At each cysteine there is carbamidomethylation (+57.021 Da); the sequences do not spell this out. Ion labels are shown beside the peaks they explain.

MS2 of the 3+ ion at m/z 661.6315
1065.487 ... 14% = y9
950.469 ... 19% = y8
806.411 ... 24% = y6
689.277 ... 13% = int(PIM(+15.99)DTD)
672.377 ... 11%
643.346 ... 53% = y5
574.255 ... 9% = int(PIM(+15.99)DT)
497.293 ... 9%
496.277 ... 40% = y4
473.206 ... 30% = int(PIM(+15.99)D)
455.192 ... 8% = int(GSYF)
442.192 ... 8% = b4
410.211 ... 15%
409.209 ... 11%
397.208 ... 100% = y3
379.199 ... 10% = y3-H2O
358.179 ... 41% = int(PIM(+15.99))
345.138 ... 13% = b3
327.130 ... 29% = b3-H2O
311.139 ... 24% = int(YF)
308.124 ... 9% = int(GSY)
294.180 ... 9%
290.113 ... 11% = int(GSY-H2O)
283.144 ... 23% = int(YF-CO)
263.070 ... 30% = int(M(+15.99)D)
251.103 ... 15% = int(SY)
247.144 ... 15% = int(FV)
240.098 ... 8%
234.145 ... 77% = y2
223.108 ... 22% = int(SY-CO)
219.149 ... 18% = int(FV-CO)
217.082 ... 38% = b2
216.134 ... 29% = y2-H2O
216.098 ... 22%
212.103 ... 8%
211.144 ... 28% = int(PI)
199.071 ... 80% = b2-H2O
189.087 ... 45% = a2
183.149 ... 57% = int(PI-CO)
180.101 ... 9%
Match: N(+0.98)TQPIM(+15.99)DTDGSYFVYSK (80%); or NTQ(+0.98)PIM(+15.99)DTDGSYFVYSK (15%)
Too few site-determining ions to place the modification firmly.
Observed mass: 1981.873 Da

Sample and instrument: The protease used was trypsin. Instrument = Q Exactive; fragmentation = HCD.